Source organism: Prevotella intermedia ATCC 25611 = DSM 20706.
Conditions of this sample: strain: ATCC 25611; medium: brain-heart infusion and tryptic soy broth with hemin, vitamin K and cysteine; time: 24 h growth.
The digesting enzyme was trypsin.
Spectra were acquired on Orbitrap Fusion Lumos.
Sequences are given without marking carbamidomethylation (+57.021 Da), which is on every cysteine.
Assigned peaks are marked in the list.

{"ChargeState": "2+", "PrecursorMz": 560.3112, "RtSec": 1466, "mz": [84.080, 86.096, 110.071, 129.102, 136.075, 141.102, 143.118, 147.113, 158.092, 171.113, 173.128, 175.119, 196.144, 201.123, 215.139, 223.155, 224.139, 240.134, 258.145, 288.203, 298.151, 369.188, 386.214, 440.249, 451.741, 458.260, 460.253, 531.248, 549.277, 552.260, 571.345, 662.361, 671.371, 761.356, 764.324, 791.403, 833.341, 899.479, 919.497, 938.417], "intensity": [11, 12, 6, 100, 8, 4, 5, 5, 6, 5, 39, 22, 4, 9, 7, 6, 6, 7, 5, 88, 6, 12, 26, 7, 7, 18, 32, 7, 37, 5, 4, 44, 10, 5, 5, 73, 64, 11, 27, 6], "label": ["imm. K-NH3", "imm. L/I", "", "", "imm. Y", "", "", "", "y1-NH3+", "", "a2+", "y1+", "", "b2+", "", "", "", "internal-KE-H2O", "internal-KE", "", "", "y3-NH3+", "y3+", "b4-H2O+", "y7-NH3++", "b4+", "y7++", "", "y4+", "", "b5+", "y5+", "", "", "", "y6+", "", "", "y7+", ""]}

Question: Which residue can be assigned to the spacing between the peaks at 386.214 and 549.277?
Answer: Gap of 163.063 observed, consistent with residue mass 163.063 for tyrosine (Y).

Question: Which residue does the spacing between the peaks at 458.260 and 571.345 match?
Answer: The gap equals 113.085 and corresponds to leucine or isoleucine (L/I), which has a residue mass of 113.084.

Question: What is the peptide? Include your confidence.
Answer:
* SLKEIYPNR, secure, 99%

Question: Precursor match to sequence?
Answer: Theoretical m/z 560.3115; mass error -0.5 ppm.

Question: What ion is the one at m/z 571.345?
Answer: Assignment for m/z 571.345: b5+, i.e. the first 5 residues (SLKEI), charge 1+.